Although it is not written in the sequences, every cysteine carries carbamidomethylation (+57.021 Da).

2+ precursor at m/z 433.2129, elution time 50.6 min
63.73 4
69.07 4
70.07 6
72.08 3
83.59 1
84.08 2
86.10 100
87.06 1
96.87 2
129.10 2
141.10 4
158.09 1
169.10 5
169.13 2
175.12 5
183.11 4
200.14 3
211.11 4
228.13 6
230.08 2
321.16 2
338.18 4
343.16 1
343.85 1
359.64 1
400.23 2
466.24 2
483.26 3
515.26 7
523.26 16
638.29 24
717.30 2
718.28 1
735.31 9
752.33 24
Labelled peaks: 175.12: y1; 338.18: y2; 466.24: y3; 523.26: y4; 638.29: y5; 752.33: y6; 228.13: b2; 343.16: b3; 158.09: y1-NH3; 321.16: y2-NH3; 735.31: y6-NH3; 211.11: b2-NH3; 200.14: a2; 230.08: int ND; 86.10: Imm-L/I; 87.06: Imm-N
Proposed sequence: INDGQYR (99%)
Mods: none
Theoretical neutral mass: 864.4090 Da
Mass error: +2.6 ppm
Cleavages seen: 6 of 6
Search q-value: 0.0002
Residues the ladder does not order: none

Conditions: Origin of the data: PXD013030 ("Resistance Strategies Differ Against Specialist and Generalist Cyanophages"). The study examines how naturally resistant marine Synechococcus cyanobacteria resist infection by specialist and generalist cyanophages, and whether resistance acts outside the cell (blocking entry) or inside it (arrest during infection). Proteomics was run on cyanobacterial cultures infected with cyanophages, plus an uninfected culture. The sample: organism: Synechococcus; treatment: cyanophage infection. Digestion enzyme: trypsin. How were the spectra acquired? On Q Exactive, using HCD.